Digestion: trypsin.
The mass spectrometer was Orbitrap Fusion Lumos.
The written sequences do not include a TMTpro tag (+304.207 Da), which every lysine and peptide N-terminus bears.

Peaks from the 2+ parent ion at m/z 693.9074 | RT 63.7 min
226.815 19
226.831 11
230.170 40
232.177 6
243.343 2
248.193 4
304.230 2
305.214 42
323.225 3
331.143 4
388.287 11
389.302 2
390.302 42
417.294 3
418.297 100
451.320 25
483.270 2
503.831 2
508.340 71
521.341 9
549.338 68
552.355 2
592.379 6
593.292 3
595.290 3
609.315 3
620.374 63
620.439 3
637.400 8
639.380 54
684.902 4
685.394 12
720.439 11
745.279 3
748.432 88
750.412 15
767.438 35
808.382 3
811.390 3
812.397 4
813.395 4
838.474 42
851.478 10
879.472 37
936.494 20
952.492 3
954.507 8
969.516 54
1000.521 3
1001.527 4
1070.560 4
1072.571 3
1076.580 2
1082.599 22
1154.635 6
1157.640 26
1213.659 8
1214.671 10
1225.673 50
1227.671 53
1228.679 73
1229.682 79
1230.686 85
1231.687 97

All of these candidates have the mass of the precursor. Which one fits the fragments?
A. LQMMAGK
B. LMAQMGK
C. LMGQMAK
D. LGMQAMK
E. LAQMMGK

LMAQMGK, choice B.

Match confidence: near certain
Peak labels: 451.320 -> y1; 508.340 -> y2; 639.380 -> y3; 767.438 -> y4; 838.474 -> y5; 969.516 -> y6; 418.297 -> b1; 549.338 -> b2; 620.374 -> b3; 748.432 -> b4; 879.472 -> b5; 936.494 -> b6; 750.412 -> y4-NH3; 952.492 -> y6-NH3; 390.302 -> a1; 521.341 -> a2; 592.379 -> a3; 720.439 -> a4; 851.478 -> a5; 684.902 -> precursor-H2O++; 685.394 -> precursor-NH3++; 331.143 -> internal MAQ; 305.214 -> cleaved tag